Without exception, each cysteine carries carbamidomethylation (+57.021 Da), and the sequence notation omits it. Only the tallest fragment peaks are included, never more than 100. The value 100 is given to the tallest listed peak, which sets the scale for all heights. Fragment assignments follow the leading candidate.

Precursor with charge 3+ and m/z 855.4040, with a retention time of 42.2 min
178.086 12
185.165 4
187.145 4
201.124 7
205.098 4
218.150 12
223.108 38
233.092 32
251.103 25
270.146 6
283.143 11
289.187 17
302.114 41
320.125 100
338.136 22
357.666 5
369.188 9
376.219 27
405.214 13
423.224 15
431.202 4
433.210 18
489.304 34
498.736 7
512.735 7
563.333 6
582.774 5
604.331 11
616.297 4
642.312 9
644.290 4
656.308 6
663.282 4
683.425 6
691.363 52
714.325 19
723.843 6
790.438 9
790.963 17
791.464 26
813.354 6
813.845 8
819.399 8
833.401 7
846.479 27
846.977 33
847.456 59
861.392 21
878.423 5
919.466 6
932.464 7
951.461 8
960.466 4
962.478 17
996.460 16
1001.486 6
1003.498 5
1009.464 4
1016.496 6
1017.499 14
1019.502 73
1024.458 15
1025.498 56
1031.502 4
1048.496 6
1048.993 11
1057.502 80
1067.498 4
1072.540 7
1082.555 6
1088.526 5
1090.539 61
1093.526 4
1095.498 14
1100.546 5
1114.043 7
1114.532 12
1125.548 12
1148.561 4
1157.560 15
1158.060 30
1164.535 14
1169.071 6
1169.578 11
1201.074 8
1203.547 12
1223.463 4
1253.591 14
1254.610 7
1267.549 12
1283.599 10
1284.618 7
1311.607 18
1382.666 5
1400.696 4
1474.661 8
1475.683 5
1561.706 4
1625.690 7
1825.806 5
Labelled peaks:
y2-NH3	201.124
y2	218.150
a2	223.108
b2-H2O	233.092
b2	251.103
y3	289.187
b3-H2O	320.125
b3	338.136
int PDR	369.188
y4	376.219
b4-H2O	433.210
y5	489.304
b10^2	582.774
y6	604.331
b11^2	656.308
y7	691.363
int PDRPTM(ox)	714.325
y8	790.438
b7	819.399
y9	847.456
y18^2	951.461
y10	962.478
y11-H2O	1001.486
b9	1017.499
y11	1019.502
y20-CH4SO^2	1025.498
y20-H2O^2	1048.496
y20-NH3^2	1048.993
y20^2	1057.502
y12-H2O	1072.540
y12	1090.539
b10-CH4SO	1100.546
y21^2	1114.043
y22-H2O^2	1148.561
y22^2	1157.560
y22^2 M+1	1158.060
b10	1164.535
y23-CH4SO^2	1169.071
y23-CH4SO^2 M+1	1169.578
y23^2	1201.074
y13	1253.591
b11	1311.607
y14-H2O	1382.666
b12	1474.661
Putative peptide: YSSLPDRPTM(ox)FYAGDGVSDLSAAK
How sure: 99%
Backbone bonds with an ion: 20 of 23
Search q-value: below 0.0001
Taxon: Gibberella zeae

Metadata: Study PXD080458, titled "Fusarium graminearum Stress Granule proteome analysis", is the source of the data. Organism of origin: Fusarium graminearum. The proteins had been digested by trypsin. The instrument was Q Exactive.